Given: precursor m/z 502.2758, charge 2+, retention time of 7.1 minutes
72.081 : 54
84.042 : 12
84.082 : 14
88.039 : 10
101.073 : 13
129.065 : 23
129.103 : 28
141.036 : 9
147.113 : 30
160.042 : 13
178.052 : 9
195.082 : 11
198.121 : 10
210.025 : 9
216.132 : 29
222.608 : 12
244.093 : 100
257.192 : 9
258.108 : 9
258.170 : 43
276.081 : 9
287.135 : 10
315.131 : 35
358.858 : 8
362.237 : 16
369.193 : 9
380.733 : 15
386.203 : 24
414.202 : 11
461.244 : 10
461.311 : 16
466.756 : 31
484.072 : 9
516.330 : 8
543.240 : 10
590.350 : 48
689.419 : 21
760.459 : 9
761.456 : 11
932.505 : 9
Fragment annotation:
147.11  y1 +K
362.24  y3 +SK
461.31  y4 +V
590.35  y5 +E
689.42  y6 +V
760.46  y7 +A
380.73  y7++
932.51  y9 +GD
466.76  y9++
129.07  b2 +AG
244.09  b3 +D
315.13  b4 +A
414.20  b5 +V
543.24  b6 +E
129.10  y1-H2O
101.07  a2
287.14  a4
386.20  a5
216.13  SK internal
72.08  immonium V
84.08  immonium K-NH3
88.04  immonium D
Candidate: AGDAVEVSKK
Assignment confidence: high
PTMs: none
Chemical formula: C42H74N12O16
Intensity explained: 73%
Cleavages seen: 8 of 9
Observed mass: 1002.537 Da
Cleavage: one end was not made by the enzyme

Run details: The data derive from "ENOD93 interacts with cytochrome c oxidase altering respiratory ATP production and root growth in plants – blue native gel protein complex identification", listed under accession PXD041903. Species: Arabidopsis thaliana. Sample details: material: mitochondria; extract: 2D blue native/SDS-PAGE gel spot, in-gel tryptic digest. Digestion of the proteins employed trypsin. Run on 6550 iFunnel Q-TOF LC/MS.